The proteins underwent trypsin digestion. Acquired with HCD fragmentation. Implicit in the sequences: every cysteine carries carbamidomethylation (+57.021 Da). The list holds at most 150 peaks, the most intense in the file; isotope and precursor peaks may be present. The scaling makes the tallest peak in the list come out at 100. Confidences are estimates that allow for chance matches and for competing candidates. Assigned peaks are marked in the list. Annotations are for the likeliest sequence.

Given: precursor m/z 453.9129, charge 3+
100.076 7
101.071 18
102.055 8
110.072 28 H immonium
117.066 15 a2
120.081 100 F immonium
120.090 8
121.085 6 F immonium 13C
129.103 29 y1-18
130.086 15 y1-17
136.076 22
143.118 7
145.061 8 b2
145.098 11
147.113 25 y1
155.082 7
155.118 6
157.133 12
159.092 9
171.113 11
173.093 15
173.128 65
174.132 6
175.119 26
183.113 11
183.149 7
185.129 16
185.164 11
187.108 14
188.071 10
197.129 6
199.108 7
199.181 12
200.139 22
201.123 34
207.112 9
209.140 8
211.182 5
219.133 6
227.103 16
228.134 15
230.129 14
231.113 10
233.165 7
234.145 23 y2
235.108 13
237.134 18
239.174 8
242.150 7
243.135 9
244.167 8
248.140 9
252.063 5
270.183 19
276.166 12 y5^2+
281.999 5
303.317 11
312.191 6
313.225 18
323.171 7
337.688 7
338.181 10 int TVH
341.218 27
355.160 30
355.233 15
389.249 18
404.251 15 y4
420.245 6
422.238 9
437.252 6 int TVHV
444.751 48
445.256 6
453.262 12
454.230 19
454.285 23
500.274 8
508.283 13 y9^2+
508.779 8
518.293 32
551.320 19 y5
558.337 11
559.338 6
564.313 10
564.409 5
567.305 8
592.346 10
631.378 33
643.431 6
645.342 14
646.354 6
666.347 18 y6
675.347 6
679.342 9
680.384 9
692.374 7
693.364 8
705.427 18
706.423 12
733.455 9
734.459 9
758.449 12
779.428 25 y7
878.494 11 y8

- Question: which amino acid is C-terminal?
  Residue: lysine (K).

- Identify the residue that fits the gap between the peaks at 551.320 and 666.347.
  The gap comes to 115.027. The residue that fits is aspartate (D), residue mass 115.027.

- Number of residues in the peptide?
  13 residues.

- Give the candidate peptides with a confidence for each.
    GSTVHVIDFGLSK, 99%

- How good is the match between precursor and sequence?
  Calculated m/z: 453.9137; error: -1.9 ppm.